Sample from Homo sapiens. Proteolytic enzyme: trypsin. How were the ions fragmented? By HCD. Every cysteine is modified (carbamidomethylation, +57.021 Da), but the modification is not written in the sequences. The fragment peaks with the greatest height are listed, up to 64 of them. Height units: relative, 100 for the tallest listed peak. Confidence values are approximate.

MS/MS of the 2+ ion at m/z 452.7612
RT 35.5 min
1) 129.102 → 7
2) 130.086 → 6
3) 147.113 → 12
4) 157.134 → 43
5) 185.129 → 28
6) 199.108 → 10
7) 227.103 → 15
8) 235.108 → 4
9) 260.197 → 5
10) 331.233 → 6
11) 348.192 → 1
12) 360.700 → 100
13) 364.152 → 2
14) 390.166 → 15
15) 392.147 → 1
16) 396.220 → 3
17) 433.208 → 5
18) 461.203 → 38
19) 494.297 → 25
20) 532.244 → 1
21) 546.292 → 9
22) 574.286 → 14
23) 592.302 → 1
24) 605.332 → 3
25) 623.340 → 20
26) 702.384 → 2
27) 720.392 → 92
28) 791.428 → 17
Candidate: IAPEYAIK (firm, 99%)
Modified residues: none
Error: +1.4 ppm
Explained intensity: 98%
Source protein: Mitochondrial carrier protein SCaMC-3L (SLC25A41, Q8N5S1)
Precursor neutral mass: 903.508 Da
Fragment matches:
1) 129.102 → 7 [y1-H2O]
2) 130.086 → 6 [y1-NH3]
3) 147.113 → 12 [y1]
4) 157.134 → 43 [a2]
5) 185.129 → 28 [b2]
6) 199.108 → 10 [internal PE-CO]
7) 227.103 → 15 [internal PE]
8) 235.108 → 4 [internal YA]
9) 260.197 → 5 [y2]
10) 331.233 → 6 [y3]
11) 348.192 → 1 [internal YAI]
12) 360.700 → 100 [y6^2]
13) 364.152 → 2 [internal EYA]
14) 390.166 → 15 [internal PEY]
15) 392.147 → 1 [n/a]
16) 396.220 → 3 [y7^2]
17) 433.208 → 5 [n/a]
18) 461.203 → 38 [internal APEY]
19) 494.297 → 25 [y4]
20) 532.244 → 1 [n/a]
21) 546.292 → 9 [a5]
22) 574.286 → 14 [b5]
23) 592.302 → 1 [n/a]
24) 605.332 → 3 [y5-H2O]
25) 623.340 → 20 [y5]
26) 702.384 → 2 [y6-H2O]
27) 720.392 → 92 [y6]
28) 791.428 → 17 [y7]